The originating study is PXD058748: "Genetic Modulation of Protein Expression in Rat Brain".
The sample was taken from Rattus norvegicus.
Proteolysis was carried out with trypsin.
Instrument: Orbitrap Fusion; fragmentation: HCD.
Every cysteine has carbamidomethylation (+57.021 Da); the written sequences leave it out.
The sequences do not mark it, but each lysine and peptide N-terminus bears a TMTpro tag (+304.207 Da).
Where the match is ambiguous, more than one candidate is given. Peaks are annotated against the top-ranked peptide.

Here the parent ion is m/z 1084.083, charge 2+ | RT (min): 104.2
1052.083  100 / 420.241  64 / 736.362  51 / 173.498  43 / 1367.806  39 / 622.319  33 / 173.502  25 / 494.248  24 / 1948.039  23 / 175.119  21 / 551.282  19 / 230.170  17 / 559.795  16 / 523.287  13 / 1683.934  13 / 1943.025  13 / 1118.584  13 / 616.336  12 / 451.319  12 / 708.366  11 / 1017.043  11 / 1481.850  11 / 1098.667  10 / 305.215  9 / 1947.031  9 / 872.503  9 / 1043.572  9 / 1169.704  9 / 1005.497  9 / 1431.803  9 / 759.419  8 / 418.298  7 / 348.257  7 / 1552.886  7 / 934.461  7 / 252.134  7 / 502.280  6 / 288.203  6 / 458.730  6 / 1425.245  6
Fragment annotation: 1052.08 precursor-64^2, 420.24 b_1, 736.36 b_4, 1367.81 y_13-64, 622.32 b_3, 175.12 y_1, 551.28 b_2, 523.29 a_2, 1683.93 y_16-64, 1118.58 b_8, 708.37 a_4, 1481.85 y_14-64, 1098.67 y_10-64, 305.22 whole tag, 872.50 y_8-64, 1169.70 y_11-64, 1005.50 b_7, 759.42 y_7-64, 1552.89 y_15-64, 934.46 b_6, 502.28 y_4-64, 288.20 y_2
Proposed sequence: DMANPTALLLSAVMM(+15.99)LR
Conf.: possible
Could also be: DMANPTALLLSAVM(+15.99)MLR (possible)
The fragments leave the site open.
Source protein: Isocitrate dehydrogenase [NAD] subunit alpha, mitochondrial (Idh3a, Q99NA5)
Residues: 300-316
Taxon: Rattus norvegicus